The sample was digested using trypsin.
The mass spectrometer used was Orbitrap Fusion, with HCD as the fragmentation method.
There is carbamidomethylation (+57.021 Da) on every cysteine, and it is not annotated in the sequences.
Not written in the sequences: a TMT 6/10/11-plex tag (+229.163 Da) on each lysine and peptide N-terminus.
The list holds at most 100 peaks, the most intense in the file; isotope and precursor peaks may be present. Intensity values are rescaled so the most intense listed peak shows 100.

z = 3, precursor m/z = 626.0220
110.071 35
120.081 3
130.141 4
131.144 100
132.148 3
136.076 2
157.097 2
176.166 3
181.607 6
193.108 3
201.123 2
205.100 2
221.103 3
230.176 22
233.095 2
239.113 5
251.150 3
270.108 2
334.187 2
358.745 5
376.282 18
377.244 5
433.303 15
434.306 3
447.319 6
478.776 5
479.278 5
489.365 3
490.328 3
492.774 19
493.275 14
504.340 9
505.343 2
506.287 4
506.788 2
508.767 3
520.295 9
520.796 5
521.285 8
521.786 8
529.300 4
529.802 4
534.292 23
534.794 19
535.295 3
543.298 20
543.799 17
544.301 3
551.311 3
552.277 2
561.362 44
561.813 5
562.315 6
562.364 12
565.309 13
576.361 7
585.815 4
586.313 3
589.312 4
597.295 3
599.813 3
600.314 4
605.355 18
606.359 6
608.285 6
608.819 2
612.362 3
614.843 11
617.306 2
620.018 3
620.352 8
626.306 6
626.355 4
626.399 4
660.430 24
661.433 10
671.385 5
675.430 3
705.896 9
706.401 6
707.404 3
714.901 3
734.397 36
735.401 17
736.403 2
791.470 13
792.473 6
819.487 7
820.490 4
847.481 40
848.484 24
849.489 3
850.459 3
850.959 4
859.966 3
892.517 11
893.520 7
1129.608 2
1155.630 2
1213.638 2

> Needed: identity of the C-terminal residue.
Lysine, written K.

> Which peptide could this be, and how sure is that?
FIDELHTMVGAGK (high)

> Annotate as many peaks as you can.
y1 = 376.282; y2 = 433.303; y3 = 504.340; y4 = 561.362; y5 = 660.430; y6 = 791.470; y7 = 892.517; b1 = 377.244; b2 = 490.328; b3 = 605.355; b4 = 734.397; b5 = 847.481; b6^2 = 492.774; b7^2 = 543.298; b8^2 = 608.819; y8-H2O^2 = 506.287; b7-H2O^2 = 534.292; b8-H2O^2 = 599.813; a4 = 706.401; a5 = 819.487; precursor-H2O^3 = 620.018; precursor-NH3^3 = 620.352; int(VG) = 157.097; int(TM-CO) = 205.100; int(HT-H2O) = 221.103; int(TM) = 233.095; int(HT) = 239.113; int(LH) = 251.150; imm. H = 110.071; imm. F = 120.081; reporter ion = 130.141; reporter ion = 131.144; reporter ion isotope = 132.148; y2 isotope = 434.306; b6^2 isotope = 493.275; y3 isotope = 505.343; y8-H2O^2 isotope = 506.788; b7-H2O^2 isotope = 534.794; b7-H2O^2 2nd isotope = 535.295; b7^2 isotope = 543.799; b7^2 2nd isotope = 544.301; y4 isotope = 562.364; b8-H2O^2 isotope = 600.314; b3 isotope = 606.359; y5 isotope = 661.433; a4 isotope = 707.404; b4 isotope = 735.401; b4 2nd isotope = 736.403; y6 isotope = 792.473; a5 isotope = 820.490; b5 isotope = 848.484; b5 2nd isotope = 849.489; y7 isotope = 893.520

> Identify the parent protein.
Chaperone protein ClpB (clpB, P63285), residues 276 to 288.